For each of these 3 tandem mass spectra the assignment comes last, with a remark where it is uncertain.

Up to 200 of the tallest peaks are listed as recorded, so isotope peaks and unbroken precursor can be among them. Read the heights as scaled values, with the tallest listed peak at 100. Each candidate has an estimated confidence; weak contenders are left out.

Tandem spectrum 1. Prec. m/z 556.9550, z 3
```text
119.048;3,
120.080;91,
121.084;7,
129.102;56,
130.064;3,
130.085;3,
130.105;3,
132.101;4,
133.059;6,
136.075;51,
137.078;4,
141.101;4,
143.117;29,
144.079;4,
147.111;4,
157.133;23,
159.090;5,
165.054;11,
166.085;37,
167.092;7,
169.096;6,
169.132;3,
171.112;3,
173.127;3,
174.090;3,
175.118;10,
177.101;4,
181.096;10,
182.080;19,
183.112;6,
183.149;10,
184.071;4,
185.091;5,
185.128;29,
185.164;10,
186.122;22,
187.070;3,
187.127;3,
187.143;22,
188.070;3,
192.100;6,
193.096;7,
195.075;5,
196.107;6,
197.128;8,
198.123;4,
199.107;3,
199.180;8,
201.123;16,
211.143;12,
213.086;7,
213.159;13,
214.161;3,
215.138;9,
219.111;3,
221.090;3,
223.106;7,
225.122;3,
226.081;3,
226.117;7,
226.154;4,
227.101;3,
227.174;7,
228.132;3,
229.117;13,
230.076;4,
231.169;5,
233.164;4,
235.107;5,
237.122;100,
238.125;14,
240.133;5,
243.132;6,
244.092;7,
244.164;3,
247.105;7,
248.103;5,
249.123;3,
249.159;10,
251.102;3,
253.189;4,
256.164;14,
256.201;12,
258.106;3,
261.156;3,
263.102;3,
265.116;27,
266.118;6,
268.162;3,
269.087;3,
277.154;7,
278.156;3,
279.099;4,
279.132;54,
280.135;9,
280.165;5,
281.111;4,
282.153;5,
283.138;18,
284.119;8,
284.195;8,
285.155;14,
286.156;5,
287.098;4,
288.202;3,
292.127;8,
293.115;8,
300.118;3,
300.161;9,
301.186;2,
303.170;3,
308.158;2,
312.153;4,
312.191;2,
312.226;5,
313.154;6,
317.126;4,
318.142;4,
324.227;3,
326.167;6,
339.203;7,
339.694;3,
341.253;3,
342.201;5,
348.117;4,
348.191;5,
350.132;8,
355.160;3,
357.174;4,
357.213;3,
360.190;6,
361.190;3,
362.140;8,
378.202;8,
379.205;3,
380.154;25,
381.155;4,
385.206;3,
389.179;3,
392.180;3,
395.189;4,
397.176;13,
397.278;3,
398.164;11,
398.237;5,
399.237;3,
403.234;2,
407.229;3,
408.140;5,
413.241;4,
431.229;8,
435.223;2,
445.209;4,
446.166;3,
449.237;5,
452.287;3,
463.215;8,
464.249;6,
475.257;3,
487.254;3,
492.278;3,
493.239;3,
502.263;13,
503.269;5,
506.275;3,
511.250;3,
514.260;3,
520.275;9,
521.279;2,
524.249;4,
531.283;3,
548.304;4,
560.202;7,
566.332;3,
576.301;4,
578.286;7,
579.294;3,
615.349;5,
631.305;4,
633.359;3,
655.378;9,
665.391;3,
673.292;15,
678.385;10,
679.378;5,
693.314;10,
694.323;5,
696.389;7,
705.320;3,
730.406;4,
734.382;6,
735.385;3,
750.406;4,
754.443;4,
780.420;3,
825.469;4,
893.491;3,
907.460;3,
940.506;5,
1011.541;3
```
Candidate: TYLAALETLDNGKPY (confidence 99%)
Elemental formula: C76H117N17O25 | Calculated mass: 1667.8407 Da | Intensity explained: 27% | Residues the ladder does not order: T1-Y2, T8-L9
Labelled peaks:
a2: 237.122
y2: 279.132
Y immonium: 136.075
b2: 265.116
y1: 182.080
a2 iso1: 238.125
internal-LAA: 256.164
b5-H2O: 502.263
y6: 693.314
b5: 520.275
y2 iso1: 280.135
b3: 378.202
b4-H2O: 431.229
y5: 578.286
b2-H2O: 247.105
b3-H2O: 360.190
b2 iso1: 266.118
y4: 464.249
b6-H2O: 615.349
b5-H2O iso1: 503.269
internal-YLA: 348.191
b4: 449.237
y6 iso1: 694.323
Y immonium iso1: 137.078
internal-DNG: 287.098
y7-NH3++: 395.189
a5: 492.278
internal-AALE: 385.206
b3 iso1: 379.205
b6: 633.359
y8: 907.460
y3: 407.229
y5 iso1: 579.294
b5 iso1: 521.279

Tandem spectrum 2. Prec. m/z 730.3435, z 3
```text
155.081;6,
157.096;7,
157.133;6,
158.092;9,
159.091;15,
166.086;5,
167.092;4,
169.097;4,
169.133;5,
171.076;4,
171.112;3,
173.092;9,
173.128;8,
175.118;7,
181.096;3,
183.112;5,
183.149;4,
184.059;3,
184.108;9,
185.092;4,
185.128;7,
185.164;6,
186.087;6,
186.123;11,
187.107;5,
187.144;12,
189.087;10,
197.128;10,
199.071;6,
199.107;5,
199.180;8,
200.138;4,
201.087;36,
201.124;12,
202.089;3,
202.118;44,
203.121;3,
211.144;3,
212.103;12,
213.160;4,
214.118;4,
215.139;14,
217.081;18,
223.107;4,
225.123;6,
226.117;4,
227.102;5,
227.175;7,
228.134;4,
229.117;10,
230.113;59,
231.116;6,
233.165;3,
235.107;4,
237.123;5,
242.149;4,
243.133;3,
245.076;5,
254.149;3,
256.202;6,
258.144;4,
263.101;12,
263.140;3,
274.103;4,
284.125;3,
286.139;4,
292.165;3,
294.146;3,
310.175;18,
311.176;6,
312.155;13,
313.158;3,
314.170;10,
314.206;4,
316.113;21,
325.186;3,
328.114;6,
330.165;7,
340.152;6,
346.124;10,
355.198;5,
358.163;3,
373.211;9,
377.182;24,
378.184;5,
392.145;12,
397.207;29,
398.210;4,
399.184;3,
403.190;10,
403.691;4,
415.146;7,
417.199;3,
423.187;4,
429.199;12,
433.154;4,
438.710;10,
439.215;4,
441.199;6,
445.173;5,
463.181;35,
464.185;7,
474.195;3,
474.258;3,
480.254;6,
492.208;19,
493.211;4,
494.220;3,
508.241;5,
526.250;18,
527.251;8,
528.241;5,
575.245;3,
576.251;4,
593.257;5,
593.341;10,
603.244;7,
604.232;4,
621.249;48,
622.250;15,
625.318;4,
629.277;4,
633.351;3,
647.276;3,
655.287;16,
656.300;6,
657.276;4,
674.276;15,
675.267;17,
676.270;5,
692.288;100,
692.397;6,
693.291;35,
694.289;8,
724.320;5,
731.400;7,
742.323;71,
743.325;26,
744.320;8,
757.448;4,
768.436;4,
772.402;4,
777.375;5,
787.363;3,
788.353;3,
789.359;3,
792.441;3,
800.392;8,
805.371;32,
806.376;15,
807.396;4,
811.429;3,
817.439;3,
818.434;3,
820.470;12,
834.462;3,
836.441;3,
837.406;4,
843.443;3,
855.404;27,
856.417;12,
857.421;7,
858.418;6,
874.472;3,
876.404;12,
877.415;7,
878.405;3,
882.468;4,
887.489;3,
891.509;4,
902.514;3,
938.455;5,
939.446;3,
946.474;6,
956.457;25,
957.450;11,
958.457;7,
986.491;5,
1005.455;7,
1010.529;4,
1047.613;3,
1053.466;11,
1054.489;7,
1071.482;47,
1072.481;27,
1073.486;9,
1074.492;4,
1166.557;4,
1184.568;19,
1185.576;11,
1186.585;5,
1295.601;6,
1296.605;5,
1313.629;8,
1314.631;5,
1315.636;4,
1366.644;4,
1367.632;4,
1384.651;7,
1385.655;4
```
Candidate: [+57.0215]-TAFDEAIAELDTLSEESYK (confidence 70%)
Labelled peaks:
b6: 692.288
y6: 742.323
b2: 230.113
b5: 621.249
y9: 1071.482
a2: 202.118
internal-EA: 201.087
b6 iso1: 693.291
internal-AFDE: 463.181
b7: 805.371
y3: 397.207
y7: 855.404
y9 iso1: 1072.481
y6 iso1: 743.325
y8: 956.457
b3: 377.182
internal-DEA: 316.113
b4: 492.208
y10: 1184.568
y4: 526.250
internal-DT: 217.081
y2: 310.175
y5: 655.287
b5 iso1: 622.250
b6-H2O: 674.276
b7 iso1: 806.376
internal-TL: 215.139
internal-LDT-H2O: 312.155
internal-DEAI: 429.199
internal-FD: 263.101
b8: 876.404
internal-FDE: 392.145
b2-H2O: 212.103
internal-TL-CO: 187.144
internal-LS: 201.124
y9-H2O: 1053.466
y10 iso1: 1185.576
internal-EAI: 314.170
internal-DT-CO: 189.087
internal-TL-H2O: 197.128
internal-LD: 229.117
internal-SEE: 346.124
y9 iso2: 1073.486
internal-EA-CO: 173.092
b6 iso2: 694.289
y4 iso1: 527.251
internal-LS-CO: 173.128
internal-AFDE iso1: 464.185
internal-AI: 185.128
y12: 1384.651
b5-H2O: 603.244
internal-LDT: 330.165
b8 iso1: 877.415
b9: 1005.455
internal-DT-H2O: 199.071
b2 iso1: 231.116
internal-ELD-H2O: 340.152
internal-EL-H2O: 225.123
internal-AI-CO: 157.133
y11-H2O: 1295.601
y2 iso1: 311.176
internal-SEE-H2O: 328.114
y11-H2O iso1: 1296.605
y4-H2O: 508.241
y6-H2O: 724.320
b3 iso1: 378.184
internal-LS-H2O: 183.112
y10 iso2: 1186.585
a5: 593.257
a7: 777.375
internal-DE: 245.076
y3++: 199.107
internal-FD-CO: 235.107
b4 iso1: 493.211
y12 iso1: 1385.655
y12-H2O: 1366.644
y3 iso1: 398.210
internal-SEES: 433.154
y10-H2O: 1166.557
y9 iso3: 1074.492
b7-H2O: 787.363
a2 iso1: 203.121
internal-DTLS: 417.199
internal-EL: 243.133
y2-H2O: 292.165
b4-H2O: 474.195
internal-ELD: 358.163
internal-LDT-H2O iso1: 313.158
internal-EA iso1: 202.089

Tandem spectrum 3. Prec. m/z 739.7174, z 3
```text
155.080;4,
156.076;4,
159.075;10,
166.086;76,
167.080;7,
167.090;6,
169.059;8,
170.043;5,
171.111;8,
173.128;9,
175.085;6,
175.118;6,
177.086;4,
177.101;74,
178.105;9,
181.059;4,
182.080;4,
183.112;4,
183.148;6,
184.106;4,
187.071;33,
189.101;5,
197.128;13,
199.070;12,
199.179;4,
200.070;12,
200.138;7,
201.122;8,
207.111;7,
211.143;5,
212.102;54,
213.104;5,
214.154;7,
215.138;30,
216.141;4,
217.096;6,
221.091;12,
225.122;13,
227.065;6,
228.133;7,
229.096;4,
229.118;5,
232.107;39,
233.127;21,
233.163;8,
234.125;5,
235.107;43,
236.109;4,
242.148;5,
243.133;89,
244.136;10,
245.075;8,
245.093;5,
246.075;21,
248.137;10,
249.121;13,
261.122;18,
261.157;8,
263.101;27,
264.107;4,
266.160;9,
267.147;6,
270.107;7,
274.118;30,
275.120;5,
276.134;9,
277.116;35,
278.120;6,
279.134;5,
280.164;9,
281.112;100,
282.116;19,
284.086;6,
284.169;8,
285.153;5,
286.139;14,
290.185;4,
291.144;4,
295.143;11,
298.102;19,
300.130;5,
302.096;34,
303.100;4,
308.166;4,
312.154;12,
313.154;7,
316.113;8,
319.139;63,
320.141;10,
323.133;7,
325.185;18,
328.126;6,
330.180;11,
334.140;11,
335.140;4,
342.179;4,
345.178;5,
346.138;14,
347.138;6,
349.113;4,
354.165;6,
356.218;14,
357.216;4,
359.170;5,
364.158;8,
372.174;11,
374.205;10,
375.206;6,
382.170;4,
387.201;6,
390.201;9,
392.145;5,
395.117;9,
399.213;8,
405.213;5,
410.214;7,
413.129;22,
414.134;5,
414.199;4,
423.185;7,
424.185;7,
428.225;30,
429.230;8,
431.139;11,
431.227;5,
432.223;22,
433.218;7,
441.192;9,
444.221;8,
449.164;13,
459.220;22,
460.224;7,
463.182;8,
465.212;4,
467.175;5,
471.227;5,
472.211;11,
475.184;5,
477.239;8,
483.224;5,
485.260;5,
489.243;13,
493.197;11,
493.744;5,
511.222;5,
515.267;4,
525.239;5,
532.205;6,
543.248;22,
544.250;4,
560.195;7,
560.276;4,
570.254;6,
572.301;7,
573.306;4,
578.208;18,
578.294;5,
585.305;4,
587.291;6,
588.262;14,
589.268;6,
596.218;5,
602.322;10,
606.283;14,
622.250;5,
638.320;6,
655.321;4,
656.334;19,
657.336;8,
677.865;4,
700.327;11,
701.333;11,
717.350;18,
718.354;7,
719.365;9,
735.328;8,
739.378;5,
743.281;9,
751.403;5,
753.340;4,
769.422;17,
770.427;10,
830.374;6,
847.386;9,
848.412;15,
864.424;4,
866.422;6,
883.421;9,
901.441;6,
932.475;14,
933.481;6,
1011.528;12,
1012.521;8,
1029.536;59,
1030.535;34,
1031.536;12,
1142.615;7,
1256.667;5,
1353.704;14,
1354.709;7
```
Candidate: [+57.0215]-FNLGLDFPNLPYLIDGSHK (confidence 75%)
Labelled peaks:
a1: 177.101
b2: 319.139
y9: 1029.536
y9 iso1: 1030.535
y4: 428.225
y5: 543.248
b3: 432.223
y6: 656.334
internal-GSH: 282.116
internal-PNL: 325.185
b6: 717.350
y7: 769.422
y8: 932.475
internal-GLD: 286.139
y12: 1353.704
b4: 489.243
y9-H2O: 1011.528
y9 iso2: 1031.536
b4-NH3: 472.211
b6-NH3: 700.327
b2 iso1: 320.141
y7 iso1: 770.427
b5: 602.322
internal-LPY: 374.205
a1 iso1: 178.105
y2-H2O: 266.160
b7-NH3: 847.386
y4 iso1: 429.230
y2: 284.169
y6 iso1: 657.336
b6 iso1: 718.354
y12 iso1: 1354.709
y4-H2O: 410.214
y10: 1142.615
y8 iso1: 933.481
y2-NH3: 267.147
y6-H2O: 638.320
internal-NLG: 285.153
y5-H2O: 525.239
y7-H2O: 751.403
internal-FPN: 359.170
b4-H2O: 471.227
y11: 1256.667
y9++: 515.267
internal-GSH-H2O: 264.107
y5 iso1: 544.250
b5-NH3: 585.305
a2: 291.144
b7: 864.424

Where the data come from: Protease used: trypsin. Which fragmentation method? HCD.